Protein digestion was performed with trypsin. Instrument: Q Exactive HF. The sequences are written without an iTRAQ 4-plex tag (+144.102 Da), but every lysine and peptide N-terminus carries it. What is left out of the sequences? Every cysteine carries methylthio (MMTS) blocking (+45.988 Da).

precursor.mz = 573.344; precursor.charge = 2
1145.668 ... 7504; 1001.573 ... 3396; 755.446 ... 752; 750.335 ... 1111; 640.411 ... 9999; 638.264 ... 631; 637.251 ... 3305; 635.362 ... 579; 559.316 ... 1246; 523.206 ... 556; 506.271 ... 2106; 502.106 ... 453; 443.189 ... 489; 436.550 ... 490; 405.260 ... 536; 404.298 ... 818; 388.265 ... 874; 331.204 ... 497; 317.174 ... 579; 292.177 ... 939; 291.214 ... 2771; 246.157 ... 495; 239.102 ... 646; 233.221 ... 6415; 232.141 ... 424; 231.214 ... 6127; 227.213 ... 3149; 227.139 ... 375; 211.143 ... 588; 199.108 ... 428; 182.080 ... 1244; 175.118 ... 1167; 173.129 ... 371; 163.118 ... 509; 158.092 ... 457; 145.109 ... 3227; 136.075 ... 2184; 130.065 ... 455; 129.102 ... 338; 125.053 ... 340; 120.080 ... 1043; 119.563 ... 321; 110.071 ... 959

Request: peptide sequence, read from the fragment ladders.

Precursor m/z 573.344 at 2+ works out to 1144.673 Da neutral mass.

The y ions, taken from the C-terminus, build up from water plus a proton (19.018):
y1 175.118: +156.100 = R
y2 232.141: +57.023 = G
y3 331.204: +99.063 = V
y(n) 640.411: +309.207 = a gap (residues unknown)
y(n) 755.446: +115.035 = D
Gap from the last y ion to MH+: 390.23 = a mass that would fit F + V, after taking off the terminal +144.10

b series, read from the N-terminus, starting from a proton (1.007):
b1 292.177: +291.170 = F with the terminal +144.10
b3 506.271: +214.094 = a mass that would fit D + V

Across the two ladders, b 292.177 to the complement of y 755.446: 99.07 = V

The steps fix FVD{309.207}VGR, where a mass stands for residues that they leave open.

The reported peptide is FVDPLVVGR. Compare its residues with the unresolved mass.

309.207: PLV, 309.205 by calculation
Its calculated mass is 1144.673 Da, and the precursor gives 1144.673.

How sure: firm, 99%
Explained peaks: [(120.080, "imm(F)"), (145.109, "intact tag"), (158.092, "y1-NH3"), (175.118, "y1"), (232.141, "y2"), (292.177, "b1"), (331.204, "y3"), (506.271, "b3"), (640.411, "y6"), (755.446, "y7"), (1145.668, "parent")]